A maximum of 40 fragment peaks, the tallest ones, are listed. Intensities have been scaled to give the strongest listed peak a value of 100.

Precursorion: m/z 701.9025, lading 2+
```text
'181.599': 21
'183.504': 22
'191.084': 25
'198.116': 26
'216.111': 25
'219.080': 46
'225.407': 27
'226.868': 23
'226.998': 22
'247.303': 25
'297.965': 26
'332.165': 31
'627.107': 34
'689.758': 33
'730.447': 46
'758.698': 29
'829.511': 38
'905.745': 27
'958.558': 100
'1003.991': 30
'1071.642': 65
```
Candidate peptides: {"SMLIEVISELLR": 0.90}
Calculated mass: 1401.7901 Da
Error: +0.2 ppm
Share of listed intensity explained: 49%
Cleavages seen: 5 of 11
Protein: Dynamin-related protein DNM1 (DNM1, P54861)
Position in protein: 494-505
Protein's organism: Saccharomyces cerevisiae
Neutral mass: 1401.790 Da
Ions assigned:
m/z 730.45: y6
m/z 829.51: y7
m/z 958.56: y8
m/z 1071.64: y9
m/z 219.08: b2
m/z 332.17: b3
m/z 191.08: a2

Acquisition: Organism of origin: Saccharomyces cerevisiae. The sample: material: affinity pull-down eluate. Digestion: trypsin. Spectra from Orbitrap Fusion Lumos. These are deconvoluted peaks, so an ion of higher charge, the precursor included, can appear at its 1+ m/z.